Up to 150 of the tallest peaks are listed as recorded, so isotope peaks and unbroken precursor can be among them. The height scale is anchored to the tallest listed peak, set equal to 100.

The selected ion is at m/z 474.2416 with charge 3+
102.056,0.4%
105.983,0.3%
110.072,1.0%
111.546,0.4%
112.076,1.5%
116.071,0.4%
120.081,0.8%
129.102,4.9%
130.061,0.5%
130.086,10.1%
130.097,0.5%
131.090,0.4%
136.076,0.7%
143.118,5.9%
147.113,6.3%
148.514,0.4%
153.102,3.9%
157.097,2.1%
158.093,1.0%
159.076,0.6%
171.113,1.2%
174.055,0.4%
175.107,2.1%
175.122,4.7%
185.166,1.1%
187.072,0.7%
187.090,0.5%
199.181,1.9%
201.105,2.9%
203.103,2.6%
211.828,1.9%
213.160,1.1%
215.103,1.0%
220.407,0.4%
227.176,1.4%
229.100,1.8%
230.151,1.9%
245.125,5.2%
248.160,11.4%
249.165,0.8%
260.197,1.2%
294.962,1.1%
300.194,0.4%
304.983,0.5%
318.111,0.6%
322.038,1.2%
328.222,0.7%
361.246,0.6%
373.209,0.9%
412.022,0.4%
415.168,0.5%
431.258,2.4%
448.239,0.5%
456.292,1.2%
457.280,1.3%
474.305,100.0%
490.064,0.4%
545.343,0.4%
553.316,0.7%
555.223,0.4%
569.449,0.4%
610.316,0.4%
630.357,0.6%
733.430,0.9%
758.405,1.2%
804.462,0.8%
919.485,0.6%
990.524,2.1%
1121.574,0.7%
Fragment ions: 102.056 [imm E]; 129.102 [y1-18]; 130.086 [y1-17]; 131.090 [y1-17 isotope]; 147.113 [y1]; 175.107 [a2]; 203.103 [b2]; 318.111 [int. MAN[+0.9840]]; 373.209 [int. ASTI]; 415.168 [int. PMAN[+0.9840]]; 545.343 [y4]; 733.430 [y6]; 804.462 [y7]; 919.485 [y8]; 990.524 [y9]; 1121.574 [y10]
Call: TTPMAN[+0.9840]ASTIERK - 99%
Modified residues: deamidation on N6; Chemical formula: C58H101N17O22S; Monoisotopic mass: 1419.7028 Da; Backbone bonds with an ion: 8 of 12; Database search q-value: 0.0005; Protein match: Large ribosomal subunit protein uL13 (rplM, P70974); Measured neutral mass: 1419.703 Da; Residues the ladder does not order: S8-T9, I10-R12

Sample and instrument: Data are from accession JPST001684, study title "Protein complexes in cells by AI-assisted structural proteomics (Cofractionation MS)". Material from Bacillus subtilis subsp. subtilis str. 168 was analysed. Conditions of this sample: strain: 168. Peptides were generated by digestion with trypsin. The peptides were measured on Q Exactive.